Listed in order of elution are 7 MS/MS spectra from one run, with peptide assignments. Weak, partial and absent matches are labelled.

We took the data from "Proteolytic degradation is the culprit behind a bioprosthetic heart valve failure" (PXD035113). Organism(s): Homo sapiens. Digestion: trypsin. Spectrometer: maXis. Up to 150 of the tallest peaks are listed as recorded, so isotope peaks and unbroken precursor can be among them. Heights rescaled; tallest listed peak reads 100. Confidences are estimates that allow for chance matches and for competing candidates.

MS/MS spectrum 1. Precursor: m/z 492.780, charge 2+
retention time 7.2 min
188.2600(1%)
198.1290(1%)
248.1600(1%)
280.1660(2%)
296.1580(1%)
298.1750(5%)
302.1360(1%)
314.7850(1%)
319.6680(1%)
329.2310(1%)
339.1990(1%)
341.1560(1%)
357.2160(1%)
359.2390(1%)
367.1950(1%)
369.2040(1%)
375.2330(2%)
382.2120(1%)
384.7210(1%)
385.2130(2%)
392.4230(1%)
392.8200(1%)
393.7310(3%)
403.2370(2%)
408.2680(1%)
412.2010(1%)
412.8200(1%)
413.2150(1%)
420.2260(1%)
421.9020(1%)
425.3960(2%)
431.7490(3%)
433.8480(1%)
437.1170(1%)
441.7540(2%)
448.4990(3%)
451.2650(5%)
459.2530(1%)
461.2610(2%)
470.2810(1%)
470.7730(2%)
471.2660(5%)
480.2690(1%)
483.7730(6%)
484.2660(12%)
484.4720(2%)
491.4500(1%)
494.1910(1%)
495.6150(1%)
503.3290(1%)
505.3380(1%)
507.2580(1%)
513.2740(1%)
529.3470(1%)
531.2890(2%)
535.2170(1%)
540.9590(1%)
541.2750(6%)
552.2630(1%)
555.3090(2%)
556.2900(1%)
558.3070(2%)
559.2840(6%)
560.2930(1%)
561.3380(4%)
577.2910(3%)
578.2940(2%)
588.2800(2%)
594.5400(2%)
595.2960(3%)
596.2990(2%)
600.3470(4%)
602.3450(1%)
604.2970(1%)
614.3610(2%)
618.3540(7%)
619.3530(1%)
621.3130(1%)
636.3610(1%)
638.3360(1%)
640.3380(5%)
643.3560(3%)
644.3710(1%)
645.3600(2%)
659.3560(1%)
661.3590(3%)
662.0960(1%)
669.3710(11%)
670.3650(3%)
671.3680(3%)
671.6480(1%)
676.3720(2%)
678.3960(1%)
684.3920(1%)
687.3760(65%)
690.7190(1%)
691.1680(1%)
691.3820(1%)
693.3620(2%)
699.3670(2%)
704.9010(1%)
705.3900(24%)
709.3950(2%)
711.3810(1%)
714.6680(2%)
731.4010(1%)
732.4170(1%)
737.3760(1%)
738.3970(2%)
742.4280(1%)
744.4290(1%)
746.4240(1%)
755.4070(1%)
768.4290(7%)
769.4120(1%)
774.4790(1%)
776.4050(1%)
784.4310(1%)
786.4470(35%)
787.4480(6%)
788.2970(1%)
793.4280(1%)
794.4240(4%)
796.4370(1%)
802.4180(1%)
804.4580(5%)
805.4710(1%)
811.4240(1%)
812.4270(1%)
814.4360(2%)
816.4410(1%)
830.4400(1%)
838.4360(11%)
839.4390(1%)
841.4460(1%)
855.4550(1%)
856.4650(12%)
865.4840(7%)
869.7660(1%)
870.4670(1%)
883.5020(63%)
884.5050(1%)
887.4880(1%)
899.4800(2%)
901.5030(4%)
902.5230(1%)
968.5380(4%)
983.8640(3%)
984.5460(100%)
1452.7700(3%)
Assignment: unknown

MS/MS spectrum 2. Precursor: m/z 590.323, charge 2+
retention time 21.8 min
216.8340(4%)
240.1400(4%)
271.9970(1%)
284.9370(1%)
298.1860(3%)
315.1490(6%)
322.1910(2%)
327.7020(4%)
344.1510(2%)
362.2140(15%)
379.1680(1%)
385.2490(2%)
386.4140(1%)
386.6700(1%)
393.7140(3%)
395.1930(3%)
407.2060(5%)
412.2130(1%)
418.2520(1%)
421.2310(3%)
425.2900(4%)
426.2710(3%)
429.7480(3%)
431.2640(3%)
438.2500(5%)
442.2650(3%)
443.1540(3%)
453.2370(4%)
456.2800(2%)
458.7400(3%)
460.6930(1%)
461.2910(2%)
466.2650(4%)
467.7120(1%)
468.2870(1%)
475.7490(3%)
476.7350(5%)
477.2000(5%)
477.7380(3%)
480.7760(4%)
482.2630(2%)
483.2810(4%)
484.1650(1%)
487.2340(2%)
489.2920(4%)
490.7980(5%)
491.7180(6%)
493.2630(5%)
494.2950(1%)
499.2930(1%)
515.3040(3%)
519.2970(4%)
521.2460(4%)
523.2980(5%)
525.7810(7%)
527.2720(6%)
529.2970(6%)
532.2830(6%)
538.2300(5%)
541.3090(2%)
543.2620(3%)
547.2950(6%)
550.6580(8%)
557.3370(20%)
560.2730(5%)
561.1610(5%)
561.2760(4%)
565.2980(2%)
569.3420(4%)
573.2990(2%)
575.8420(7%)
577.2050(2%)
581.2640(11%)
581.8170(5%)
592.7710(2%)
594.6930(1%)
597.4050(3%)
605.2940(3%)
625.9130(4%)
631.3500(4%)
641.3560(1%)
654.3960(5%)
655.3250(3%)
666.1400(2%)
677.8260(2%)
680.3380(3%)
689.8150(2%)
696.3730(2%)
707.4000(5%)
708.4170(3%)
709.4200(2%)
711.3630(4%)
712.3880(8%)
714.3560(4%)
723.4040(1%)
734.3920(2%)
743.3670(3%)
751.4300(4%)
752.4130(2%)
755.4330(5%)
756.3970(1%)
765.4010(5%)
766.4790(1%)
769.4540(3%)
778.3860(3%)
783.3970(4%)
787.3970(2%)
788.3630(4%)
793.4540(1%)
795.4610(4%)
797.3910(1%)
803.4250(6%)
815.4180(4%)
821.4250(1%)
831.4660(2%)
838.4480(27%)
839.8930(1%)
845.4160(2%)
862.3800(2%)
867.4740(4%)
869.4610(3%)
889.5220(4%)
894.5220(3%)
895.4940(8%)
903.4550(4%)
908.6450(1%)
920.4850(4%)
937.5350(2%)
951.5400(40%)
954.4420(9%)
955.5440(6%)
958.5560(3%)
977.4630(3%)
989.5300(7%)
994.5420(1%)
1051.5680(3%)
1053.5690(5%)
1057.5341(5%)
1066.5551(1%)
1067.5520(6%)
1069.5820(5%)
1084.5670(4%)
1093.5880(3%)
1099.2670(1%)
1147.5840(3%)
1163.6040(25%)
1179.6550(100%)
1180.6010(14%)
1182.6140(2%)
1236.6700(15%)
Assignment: LDIDS(-18.01)PPITAR (likely, 65%) / LDID(-18.01)SPPITAR (long shot, 25%)
Protein: Pyruvate kinase PKM (PKM, P14618)
Residues: 33-43
What each peak is for the first candidate:
- y6++, 327.70
- y7++, 362.21
- y5, 557.34
- precursor-NH3++, 581.82
- b6-H2O, 605.29
- y6, 654.40
- y8-NH3, 821.43
- y8, 838.45
- y9, 951.54
- y10, 1066.56

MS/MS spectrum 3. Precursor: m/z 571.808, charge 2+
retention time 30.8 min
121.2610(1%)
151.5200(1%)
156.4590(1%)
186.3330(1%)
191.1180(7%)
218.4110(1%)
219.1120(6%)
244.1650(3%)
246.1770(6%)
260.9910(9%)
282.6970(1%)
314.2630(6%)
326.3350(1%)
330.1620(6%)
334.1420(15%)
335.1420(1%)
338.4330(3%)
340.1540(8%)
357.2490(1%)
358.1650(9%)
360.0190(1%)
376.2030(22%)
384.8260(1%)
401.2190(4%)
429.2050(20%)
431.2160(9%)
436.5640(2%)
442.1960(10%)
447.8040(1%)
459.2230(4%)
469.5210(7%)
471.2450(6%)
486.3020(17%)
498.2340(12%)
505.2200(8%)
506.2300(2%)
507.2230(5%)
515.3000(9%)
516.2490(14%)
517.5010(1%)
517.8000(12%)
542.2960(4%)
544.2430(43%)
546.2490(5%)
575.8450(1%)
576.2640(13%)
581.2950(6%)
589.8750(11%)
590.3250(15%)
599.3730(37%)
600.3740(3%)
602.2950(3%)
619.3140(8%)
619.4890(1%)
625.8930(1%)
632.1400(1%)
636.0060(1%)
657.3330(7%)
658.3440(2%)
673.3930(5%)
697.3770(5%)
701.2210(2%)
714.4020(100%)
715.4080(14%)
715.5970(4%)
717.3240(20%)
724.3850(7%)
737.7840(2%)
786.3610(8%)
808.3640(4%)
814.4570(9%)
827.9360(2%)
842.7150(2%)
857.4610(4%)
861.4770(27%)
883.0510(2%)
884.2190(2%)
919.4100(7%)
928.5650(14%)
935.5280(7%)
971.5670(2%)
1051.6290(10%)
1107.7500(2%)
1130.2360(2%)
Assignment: E(-18.01)VAFDLEIPK (likely, 80%)
What each peak is:
- y2, 244.17
- AFD internal, 334.14
- AFD internal 13C, 335.14
- y3, 357.25
- a4, 401.22
- b4, 429.21
- DLEI internal, 471.25
- b5, 544.24
- y5, 599.37
- y5 13C, 600.37
- b6, 657.33
- y6-NH3, 697.38
- y6, 714.40
- y6 13C, 715.41
- b7, 786.36
- y7, 861.48

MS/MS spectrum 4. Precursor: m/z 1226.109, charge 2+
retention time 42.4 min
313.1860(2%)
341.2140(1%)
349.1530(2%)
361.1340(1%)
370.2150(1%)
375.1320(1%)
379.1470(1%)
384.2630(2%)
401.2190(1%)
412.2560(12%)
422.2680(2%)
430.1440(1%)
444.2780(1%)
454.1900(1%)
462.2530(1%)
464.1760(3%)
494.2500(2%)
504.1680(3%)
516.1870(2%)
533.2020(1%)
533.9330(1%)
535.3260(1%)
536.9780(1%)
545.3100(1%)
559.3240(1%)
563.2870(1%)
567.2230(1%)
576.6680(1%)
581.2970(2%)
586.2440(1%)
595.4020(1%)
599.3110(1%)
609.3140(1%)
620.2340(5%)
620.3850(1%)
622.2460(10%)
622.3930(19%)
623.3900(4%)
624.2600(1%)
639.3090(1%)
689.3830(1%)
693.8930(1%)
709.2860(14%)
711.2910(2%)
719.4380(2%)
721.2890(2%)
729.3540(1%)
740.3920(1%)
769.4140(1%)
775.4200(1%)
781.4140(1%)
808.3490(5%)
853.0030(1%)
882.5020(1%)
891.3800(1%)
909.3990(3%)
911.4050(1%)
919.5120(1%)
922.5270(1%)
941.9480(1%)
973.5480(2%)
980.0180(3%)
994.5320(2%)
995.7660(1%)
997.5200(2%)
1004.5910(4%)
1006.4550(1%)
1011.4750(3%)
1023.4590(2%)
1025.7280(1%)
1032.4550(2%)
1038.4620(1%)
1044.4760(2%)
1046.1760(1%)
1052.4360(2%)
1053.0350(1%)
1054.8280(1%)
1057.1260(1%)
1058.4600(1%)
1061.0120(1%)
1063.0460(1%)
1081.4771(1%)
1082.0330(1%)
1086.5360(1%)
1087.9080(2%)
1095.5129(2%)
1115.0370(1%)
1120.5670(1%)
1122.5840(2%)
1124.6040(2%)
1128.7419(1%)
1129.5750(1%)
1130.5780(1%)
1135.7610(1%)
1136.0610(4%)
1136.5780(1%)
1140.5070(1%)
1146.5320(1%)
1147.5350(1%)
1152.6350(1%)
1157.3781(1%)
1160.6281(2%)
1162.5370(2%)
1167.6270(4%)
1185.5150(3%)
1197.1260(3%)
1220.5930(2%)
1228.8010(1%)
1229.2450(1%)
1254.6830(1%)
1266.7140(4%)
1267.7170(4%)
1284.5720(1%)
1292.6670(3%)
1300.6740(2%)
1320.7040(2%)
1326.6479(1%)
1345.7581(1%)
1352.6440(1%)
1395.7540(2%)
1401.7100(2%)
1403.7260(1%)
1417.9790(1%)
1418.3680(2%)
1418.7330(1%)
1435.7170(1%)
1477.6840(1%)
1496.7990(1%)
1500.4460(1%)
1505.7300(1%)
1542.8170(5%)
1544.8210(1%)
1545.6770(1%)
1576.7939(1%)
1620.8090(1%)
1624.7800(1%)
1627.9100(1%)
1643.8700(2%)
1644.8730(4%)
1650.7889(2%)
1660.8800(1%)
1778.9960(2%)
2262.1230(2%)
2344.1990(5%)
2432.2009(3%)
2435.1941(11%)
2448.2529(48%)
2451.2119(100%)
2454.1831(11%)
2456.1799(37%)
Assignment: AQLVPLPPSTYVEFTVSGTDC(+57.02)VA (near certain, 99%)
Chemical formula: C110H171N25O36S
Monoisotopic mass: 2450.2039 Da
Explained intensity: 43%
Protein: Alpha-2-HS-glycoprotein (AHSG, P02765)
Residues: 188-210
What each peak is:
- b3, 313.19
- y3, 349.15
- SGTD internal, 361.13
- DC(+57.02)V internal, 375.13
- a4, 384.26
- b4, 412.26
- y4, 464.18
- y6, 622.25
- b6, 622.39
- y7, 709.29
- b7, 719.44
- y8, 808.35
- y9-H2O, 891.38
- y9, 909.40
- b10, 1004.59
- y10-H2O, 1038.46
- b11, 1167.63
- y11, 1185.52
- b12, 1266.71
- b12 13C, 1267.72
- y12, 1284.57
- b13, 1395.75
- b14, 1542.82
- b15, 1643.87
- b22-H2O, 2344.20
- precursor, 2451.21

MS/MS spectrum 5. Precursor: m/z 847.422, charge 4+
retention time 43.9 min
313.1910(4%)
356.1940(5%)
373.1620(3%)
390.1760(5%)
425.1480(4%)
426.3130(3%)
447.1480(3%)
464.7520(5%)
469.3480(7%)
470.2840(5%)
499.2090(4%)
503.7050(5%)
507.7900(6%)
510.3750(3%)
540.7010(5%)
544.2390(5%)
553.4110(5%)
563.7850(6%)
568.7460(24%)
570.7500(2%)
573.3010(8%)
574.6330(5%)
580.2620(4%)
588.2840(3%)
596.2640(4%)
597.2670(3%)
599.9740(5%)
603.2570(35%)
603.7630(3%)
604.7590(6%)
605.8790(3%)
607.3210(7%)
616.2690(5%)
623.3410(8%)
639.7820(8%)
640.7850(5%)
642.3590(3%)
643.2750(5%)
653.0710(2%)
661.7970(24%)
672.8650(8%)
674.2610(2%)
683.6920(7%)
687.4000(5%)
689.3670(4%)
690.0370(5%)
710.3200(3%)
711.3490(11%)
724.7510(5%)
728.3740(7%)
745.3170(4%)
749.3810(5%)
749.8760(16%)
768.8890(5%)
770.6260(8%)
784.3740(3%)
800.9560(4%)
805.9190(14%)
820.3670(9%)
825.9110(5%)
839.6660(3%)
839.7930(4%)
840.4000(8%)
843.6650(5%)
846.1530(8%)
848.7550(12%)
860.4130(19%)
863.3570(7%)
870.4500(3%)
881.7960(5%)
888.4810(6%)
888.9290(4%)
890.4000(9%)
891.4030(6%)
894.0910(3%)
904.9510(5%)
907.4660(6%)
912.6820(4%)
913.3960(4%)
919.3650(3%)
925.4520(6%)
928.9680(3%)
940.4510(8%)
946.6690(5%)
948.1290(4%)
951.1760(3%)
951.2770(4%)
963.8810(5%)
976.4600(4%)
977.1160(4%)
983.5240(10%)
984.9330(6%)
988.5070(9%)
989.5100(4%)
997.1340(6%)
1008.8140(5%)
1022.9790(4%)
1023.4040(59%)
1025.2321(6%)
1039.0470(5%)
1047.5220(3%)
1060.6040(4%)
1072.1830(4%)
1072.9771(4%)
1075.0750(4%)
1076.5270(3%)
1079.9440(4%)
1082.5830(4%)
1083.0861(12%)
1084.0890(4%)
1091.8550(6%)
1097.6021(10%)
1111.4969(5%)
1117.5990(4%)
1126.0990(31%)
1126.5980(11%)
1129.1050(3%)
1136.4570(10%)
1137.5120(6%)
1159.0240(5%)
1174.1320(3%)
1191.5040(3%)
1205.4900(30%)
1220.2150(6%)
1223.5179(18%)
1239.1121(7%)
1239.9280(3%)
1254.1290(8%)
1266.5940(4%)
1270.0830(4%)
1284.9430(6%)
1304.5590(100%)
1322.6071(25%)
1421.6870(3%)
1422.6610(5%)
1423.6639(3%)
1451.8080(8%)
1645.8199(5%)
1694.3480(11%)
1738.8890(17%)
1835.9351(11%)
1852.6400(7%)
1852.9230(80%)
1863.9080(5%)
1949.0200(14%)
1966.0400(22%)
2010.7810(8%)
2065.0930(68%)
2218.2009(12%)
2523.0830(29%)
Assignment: RMPC(+57.02)AEDYLSVVLNQLC(+57.02)VLHEK(+57.02)TPVSDR (long shot, 20%) / RMPC(+57.02)AEDYLSVVLNQLC(+57.02)VLHE(+57.02)KTPVSDR (long shot, 15%)
What each peak is for the first candidate:
- LNQ internal, 356.19
- b6++, 373.16
- b9++, 568.75
- y5, 573.30
- b10-H2O++, 603.26
- b10-H2O++ 13C, 603.76
- b5, 616.27
- b11++, 661.80
- b6, 745.32
- y12++, 749.38
- y13++, 805.92
- b15++, 888.93
- y16++, 983.52
- y8, 988.51
- y8 13C, 989.51
- b8, 1023.40
- y18++, 1082.58
- y19-NH3++, 1117.60
- y19++, 1126.10
- y19++ 13C, 1126.60
- y20-NH3++, 1174.13
- b10, 1223.52
- b11-H2O, 1304.56
- b11, 1322.61
- y14, 1738.89
- y15-NH3, 1835.94
- y15, 1852.92
- y16-NH3, 1949.02
- y16, 1966.04
- y17, 2065.09

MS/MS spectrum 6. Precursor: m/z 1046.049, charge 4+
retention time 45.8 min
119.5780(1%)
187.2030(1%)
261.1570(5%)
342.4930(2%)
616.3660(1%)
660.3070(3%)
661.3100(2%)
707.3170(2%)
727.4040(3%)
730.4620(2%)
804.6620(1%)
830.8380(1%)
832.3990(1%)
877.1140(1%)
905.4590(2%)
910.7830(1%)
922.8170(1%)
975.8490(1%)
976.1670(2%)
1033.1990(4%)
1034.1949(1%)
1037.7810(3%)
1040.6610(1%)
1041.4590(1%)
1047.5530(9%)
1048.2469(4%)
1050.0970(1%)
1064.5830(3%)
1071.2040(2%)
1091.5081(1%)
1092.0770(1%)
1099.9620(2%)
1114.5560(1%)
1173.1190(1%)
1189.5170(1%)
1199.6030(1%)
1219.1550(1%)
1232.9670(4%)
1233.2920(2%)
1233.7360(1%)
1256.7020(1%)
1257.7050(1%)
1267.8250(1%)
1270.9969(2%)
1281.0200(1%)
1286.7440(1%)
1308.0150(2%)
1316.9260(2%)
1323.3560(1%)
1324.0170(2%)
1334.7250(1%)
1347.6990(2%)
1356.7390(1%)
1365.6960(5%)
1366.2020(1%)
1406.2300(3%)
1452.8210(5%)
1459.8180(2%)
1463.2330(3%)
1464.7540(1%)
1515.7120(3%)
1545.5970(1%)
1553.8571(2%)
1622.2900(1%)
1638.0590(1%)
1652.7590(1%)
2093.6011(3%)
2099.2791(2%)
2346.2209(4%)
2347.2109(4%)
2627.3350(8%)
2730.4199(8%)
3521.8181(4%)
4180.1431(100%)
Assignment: SKESDIMTTN(+0.98)GVIHVVDKLLYPADTPVGNDQLLEILNK (long shot, 35%) / SKESDIMTTNGVIHVVDKLLYPADTPVGN(+0.98)DQLLEILNK (long shot, 5%) / SKESDIMTTNGVIHVVDKLLYPADTPVGNDQLLEILNK with an M+1 precursor (long shot, 5%)
What each peak is for the first candidate:
- y2, 261.16
- y5, 616.37
- b6, 660.31
- b6 13C, 661.31
- b17-H2O++, 905.46
- b27+++, 975.85
- b30+++, 1071.20
- b21++, 1173.12
- y11, 1256.70
- y11 13C, 1257.71
- y13, 1452.82
- b27++, 1463.23
- y14, 1553.86
- y32, 3521.82

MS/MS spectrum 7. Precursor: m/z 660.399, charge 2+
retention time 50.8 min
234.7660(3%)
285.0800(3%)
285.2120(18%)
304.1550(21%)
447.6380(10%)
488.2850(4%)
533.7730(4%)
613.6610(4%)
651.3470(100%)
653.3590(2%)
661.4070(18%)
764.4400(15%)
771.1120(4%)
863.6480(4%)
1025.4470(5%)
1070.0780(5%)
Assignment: MLVLVLGDLHIP (toss-up, 40%)
What each peak is:
- y6, 651.35
- y7, 764.44